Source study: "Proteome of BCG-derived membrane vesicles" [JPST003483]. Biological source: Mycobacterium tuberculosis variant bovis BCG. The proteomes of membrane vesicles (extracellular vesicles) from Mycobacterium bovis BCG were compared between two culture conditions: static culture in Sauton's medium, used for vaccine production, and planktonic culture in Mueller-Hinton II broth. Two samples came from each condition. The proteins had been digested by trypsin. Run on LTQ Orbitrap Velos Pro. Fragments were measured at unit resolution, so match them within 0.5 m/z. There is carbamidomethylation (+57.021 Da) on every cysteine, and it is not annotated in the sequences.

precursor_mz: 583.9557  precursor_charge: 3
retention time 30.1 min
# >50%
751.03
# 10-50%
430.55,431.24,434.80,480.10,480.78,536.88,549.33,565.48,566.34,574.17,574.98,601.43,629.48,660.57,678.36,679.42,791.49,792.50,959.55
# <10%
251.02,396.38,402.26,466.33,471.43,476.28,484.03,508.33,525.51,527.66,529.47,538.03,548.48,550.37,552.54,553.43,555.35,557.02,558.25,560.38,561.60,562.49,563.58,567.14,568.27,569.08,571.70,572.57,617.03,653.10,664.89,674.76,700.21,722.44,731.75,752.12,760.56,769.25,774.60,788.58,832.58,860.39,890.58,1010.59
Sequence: HHGVPN(+0.98)GCVLEFNLR
Confidence: 0.95
Modified residues: deamidation on N6
Matched intensity: 45%
Cleavages seen: 7 of 14
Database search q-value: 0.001
Protein match: Protease 4 (sppA, A0AA44LKH5)
Location: 49-63
Order not fixed by the main ion series: H1-V4, P5-C8, N13-L14
Ion assignments: y6++ 396.38; y3 402.26; b8++ 430.55; b4 431.24; b9++ 480.10; b10++ 536.88; y4 549.33; y4 13C 550.37; b11++ 601.43; y11++ 660.57; b12++ 674.76; y5 678.36; y5 13C 679.42; b14++ 788.58; y6 791.49; y6 13C 792.50; b8 860.39; y7 890.58; b9 959.55